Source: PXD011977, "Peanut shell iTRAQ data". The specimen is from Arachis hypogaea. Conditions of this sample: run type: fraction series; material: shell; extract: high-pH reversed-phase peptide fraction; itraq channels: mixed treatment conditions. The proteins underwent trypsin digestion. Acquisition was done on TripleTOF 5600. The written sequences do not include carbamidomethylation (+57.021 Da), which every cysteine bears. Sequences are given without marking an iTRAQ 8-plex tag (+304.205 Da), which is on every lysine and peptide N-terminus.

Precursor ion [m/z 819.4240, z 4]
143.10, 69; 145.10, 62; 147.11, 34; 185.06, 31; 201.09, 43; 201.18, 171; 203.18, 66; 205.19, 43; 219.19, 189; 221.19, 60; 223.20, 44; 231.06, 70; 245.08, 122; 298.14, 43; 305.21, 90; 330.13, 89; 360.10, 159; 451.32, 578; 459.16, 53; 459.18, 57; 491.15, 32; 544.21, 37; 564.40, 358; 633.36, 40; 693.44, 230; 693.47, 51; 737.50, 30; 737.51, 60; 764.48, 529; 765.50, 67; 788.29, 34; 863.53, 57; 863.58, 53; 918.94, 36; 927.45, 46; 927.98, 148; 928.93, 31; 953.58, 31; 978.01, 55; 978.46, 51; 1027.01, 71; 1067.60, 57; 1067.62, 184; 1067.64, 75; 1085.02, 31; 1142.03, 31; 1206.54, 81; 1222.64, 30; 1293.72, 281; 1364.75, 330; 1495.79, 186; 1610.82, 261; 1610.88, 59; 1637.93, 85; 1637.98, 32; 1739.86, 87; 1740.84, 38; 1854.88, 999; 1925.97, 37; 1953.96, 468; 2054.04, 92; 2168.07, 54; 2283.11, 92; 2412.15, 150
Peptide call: KSENPEAMDEDVVDDEVAEIK (prob. 99%)
Molecular formula: C118[13C]21H228N33[15N]3O51S
Calculated mass: 3273.6690 Da
Precursor error: -0.7 ppm
Backbone bonds with an ion: 18 of 20
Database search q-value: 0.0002
Precursor neutral mass: 3273.667 Da
Marked peaks: 1854.88 b11, 451.32 y1, 764.48 y4, 1953.96 b12, 564.40 y2, 1364.75 b7, 1293.72 b6, 1610.82 b9, 693.44 y3, 1495.79 b8, 1067.62 b4, 360.10 int. DED, 2412.15 b16, 2283.11 b15, 305.21 tag ion, 1739.86 b10, 1206.54 b16²⁺, 1027.01 b13²⁺, 737.51 b1, 863.53 y5, 2168.07 b14, 201.09 int. EA, 1925.97 a12, 544.21 int. PEAMD, 918.94 b11-H2O²⁺, 953.58 b3, 1142.03 b15²⁺, 1222.64 y8